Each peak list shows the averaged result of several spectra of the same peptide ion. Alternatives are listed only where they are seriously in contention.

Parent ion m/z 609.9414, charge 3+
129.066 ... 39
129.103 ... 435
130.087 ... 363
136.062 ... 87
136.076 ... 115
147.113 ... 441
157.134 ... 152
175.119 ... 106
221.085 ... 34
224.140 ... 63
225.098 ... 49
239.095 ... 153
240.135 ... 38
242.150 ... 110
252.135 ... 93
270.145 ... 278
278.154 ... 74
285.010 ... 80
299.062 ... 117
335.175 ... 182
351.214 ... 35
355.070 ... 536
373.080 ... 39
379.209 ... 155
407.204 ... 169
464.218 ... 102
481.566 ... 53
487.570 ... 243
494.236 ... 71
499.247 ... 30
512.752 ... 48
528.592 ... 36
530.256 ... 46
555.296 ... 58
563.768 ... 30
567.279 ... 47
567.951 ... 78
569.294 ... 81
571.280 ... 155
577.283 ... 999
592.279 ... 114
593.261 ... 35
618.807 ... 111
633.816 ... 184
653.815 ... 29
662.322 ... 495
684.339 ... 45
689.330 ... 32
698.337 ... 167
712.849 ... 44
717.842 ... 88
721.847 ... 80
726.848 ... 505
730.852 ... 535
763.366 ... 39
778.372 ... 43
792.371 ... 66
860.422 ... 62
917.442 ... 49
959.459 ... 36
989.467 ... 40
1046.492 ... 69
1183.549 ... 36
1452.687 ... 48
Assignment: S[Phospho]SIHSYRGPGLEEGMK
Conf.: favoured
Other candidates: SS[Phospho]IHSYRGPGLEEGMK (outside chance)
Organism: Escherichia coli
Annotation, assuming the first: 577.28 [precursor-H3PO4+++] | 730.85 [y13++] | 726.85 [b14-H3PO4++] | 662.32 [y12++] | 147.11 [y1] | 129.10 [y1-H2O] | 130.09 [y1-NH3] | 270.15 [b3-H3PO4] | 487.57 [y13+++] | 633.82 [b12-H3PO4++] | 335.18 [y3] | 407.20 [b4-H3PO4] | 698.34 [b13-H3PO4++] | 136.08 [immonium Y] | 618.81 [y11++] | 464.22 [y4] | 569.29 [b11-H3PO4++] | 721.85 [y13-H2O++] | 278.15 [y2] | 494.24 [b5-H3PO4] | 792.37 [b15-H3PO4++] | 860.42 [y8] | 225.10 [int. HS] | 917.44 [y9] | 512.75 [b10-H3PO4++] | 1452.69 [b14-H3PO4] | 763.37 [y7] | 593.26 [y5] | 653.82 [y12-NH3++]

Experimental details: The sample material stems from Escherichia coli. Ions fragmented via HCD.